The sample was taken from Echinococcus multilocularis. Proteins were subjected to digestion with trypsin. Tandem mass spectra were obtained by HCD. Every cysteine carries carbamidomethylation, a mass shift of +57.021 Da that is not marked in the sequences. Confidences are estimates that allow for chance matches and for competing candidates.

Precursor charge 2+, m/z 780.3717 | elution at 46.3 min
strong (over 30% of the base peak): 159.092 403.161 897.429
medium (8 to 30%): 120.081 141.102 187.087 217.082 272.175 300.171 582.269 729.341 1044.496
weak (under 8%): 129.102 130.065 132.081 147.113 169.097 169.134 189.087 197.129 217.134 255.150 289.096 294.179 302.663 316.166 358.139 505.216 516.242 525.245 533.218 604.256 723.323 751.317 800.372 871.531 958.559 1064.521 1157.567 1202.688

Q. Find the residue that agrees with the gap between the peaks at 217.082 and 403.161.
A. Delta = 186.079; match: tryptophan (W) (residue mass 186.079).

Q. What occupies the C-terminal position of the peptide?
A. Lysine (K)

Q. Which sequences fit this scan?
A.
- SEWIFPAFGCAFK (99%)

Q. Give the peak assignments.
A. imm. W = 159.092 | b3 = 403.161 | y8 = 897.429 | int(WI-28) = 272.175 | y9 = 1044.496 | b2 = 217.082 | int(WI) = 300.171 | y6 = 729.341 | int(PA-28) = 141.102 | imm. F = 120.081 | y5 = 582.269 | a2 = 189.087 | int(PAFGCA) = 604.256 | b4 = 516.242 | int(FPA) = 316.166 | y4 = 525.245 | y2 = 294.179 | y7 = 800.372 | y1 = 147.113 | y1-18 = 129.102 | y10 = 1157.567 | int(GCA) = 289.096 | int(PA) = 169.097 | int(PAFGC) = 533.218

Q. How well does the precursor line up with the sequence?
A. Taking 780.3712 as the calculated m/z, the error equals +0.6 ppm.